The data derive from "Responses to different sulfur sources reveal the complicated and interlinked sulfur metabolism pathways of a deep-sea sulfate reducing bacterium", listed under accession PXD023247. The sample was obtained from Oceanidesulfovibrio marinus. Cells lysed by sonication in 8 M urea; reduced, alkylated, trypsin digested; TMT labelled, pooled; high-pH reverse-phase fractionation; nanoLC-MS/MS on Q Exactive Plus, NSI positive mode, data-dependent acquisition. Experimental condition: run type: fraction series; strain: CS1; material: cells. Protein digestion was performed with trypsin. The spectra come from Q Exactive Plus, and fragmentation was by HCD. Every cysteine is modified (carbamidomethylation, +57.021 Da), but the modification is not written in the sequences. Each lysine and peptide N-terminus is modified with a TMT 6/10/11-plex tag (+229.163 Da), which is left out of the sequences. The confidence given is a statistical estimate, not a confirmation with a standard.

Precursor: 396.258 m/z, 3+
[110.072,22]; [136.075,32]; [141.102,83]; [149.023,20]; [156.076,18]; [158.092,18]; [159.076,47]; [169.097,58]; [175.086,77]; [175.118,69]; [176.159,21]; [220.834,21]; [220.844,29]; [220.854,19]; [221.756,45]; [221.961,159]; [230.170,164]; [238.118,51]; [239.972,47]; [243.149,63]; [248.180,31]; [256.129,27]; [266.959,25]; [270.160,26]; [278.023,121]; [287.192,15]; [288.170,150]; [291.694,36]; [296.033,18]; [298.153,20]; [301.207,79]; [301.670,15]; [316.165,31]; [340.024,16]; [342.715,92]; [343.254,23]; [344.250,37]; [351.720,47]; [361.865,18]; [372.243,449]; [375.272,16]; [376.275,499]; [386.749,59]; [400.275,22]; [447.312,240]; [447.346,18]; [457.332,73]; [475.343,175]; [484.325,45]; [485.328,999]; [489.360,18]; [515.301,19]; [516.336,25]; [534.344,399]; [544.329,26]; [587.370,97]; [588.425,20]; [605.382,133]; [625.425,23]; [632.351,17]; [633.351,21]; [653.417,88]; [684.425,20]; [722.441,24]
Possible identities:
  AALPASAK (0.99)
Modified residues: only the fixed ones | Cleavages seen: 7 of 7 | Residues the ladder does not order: none
Ions assigned: {"y1": 376.275, "y2": 447.312, "y3": 534.344, "y4": 605.382, "y5 2+": 351.720, "b1": 301.207, "b2": 372.243, "b3": 485.328, "b5": 653.417, "y3-H2O": 516.336, "y4-H2O": 587.370, "y5-H2O": 684.425, "y5-H2O 2+": 342.715, "b6-H2O": 722.441, "a2": 344.250, "a3": 457.332, "a5": 625.425, "internal PA-CO": 141.102, "internal AS": 159.076, "internal PA": 169.097, "internal PAS-H2O": 238.118, "internal PAS": 256.129, "whole tag": 230.170}